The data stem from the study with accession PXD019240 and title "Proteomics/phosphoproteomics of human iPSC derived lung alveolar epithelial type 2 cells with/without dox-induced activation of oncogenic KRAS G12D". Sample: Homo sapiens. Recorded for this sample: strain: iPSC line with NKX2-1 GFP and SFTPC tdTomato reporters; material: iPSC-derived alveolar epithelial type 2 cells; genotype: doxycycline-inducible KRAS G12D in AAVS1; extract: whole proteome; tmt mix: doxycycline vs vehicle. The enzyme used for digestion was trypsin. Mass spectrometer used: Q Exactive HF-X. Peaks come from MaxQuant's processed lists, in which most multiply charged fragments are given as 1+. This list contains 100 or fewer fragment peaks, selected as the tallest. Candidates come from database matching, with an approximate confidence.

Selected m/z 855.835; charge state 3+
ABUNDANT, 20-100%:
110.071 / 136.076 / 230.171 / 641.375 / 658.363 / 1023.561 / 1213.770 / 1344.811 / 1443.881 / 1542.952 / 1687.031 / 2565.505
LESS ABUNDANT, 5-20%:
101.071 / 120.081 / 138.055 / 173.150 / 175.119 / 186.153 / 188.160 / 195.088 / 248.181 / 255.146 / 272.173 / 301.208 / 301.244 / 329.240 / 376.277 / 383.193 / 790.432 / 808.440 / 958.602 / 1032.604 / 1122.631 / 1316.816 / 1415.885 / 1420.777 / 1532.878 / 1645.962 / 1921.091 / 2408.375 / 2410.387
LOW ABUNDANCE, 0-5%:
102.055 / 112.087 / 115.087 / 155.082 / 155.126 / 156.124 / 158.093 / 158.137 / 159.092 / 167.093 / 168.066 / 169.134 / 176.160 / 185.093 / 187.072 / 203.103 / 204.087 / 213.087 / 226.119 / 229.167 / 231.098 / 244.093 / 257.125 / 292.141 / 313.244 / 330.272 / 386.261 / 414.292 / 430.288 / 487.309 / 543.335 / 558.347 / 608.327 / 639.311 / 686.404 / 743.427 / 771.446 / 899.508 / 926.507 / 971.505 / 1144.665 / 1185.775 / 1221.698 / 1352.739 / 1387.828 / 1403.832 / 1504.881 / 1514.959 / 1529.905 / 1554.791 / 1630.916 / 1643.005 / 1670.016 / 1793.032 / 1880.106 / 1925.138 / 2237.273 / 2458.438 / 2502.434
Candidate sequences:
- [+229.1629]-VTQQGLK[+229.1629]MVVPGLDGAQIPR | very strong
Molecular formula: C108[13C]8H199N29[15N]2O31S | Monoisotopic mass: 2564.4878 Da | Matched intensity: 53% | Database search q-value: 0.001 | Protein match: Fatty acid synthase (FASN, P49327) | Protein positions: 1152-1171 | Precursor neutral mass: 2564.483 Da
Ions assigned: 175.119 y1, 272.173 y2, 641.375 y6, 926.507 y9, 1023.561 y10, 1122.631 y11, 1221.698 y12, 1352.739 y13, 1880.106 y16, 2237.273 y19, 329.240 b1, 430.288 b2, 558.347 b3, 686.404 b4, 743.427 b5, 1213.770 b7, 1344.811 b8, 1443.881 b9, 1542.952 b10, 1925.138 b14, 158.093 y1-NH3, 255.146 y2-NH3, 301.244 a1, 1185.775 a7, 1316.816 a8, 1415.885 a9, 1514.959 a10, 2565.505 parent, 244.093 DGA internal, 257.125 GAQ internal, 383.193 PGLD internal, 101.071 immonium Q, 112.087 immonium R-NH3, 230.171 cleaved tag